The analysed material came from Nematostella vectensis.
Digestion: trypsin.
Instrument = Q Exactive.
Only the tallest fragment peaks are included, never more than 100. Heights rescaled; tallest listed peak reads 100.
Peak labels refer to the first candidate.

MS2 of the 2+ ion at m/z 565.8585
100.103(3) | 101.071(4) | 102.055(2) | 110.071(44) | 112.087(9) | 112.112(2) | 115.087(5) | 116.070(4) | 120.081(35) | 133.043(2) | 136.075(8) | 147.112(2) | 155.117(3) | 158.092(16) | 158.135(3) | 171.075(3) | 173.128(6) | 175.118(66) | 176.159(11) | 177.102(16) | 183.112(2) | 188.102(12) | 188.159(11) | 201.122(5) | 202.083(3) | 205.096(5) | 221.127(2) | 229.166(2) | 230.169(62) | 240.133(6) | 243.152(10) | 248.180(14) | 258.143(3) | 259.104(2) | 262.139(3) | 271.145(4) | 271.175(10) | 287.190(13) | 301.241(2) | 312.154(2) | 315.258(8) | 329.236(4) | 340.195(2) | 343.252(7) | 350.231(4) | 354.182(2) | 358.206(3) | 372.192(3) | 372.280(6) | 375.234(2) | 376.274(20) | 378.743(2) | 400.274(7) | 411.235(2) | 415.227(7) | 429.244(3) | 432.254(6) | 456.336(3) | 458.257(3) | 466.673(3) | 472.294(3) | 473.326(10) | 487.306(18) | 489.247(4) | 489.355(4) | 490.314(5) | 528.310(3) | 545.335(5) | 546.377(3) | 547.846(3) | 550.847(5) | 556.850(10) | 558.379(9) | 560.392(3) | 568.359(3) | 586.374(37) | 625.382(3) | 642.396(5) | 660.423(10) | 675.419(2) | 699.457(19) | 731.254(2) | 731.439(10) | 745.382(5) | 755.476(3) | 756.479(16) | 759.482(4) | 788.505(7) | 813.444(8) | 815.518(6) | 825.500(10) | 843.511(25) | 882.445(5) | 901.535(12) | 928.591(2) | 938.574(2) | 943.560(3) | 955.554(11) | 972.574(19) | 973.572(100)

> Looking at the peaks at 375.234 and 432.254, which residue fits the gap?
They sit 57.020 apart, and that matches glycine (G) (residue mass 57.021).

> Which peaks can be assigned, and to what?
| m/z | ion |
|---|---|
| 175.118 | y1 |
| 375.234 | y3 |
| 432.254 | y4 |
| 545.335 | y5 |
| 731.439 | y7 |
| 287.190 | b1 |
| 400.274 | b2 |
| 487.306 | b3 |
| 586.374 | b4 |
| 699.457 | b5 |
| 756.479 | b6 |
| 843.511 | b7 |
| 158.092 | y1-NH3 |
| 271.175 | y2-NH3 |
| 358.206 | y3-NH3 |
| 415.227 | y4-NH3 |
| 528.310 | y5-NH3 |
| 568.359 | b4-H2O |
| 825.500 | b7-H2O |
| 372.280 | a2 |
| 558.379 | a4 |
| 815.518 | a7 |
| 556.850 | precursor-H2O++ |
| 240.133 | IGS-H2O internal |
| 258.143 | IGS internal |
| 112.087 | Imm-R-NH3 |
| 230.169 | cleaved tag |

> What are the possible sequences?
#1 (+229.16)-GLSVIGSLR, 0.99

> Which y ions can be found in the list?
y1, y3, y4, y5 and y7.

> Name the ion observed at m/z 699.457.
The ion b5 gives the peak at m/z 699.457; it corresponds to the first 5 residues (GLSVI), charge 1+.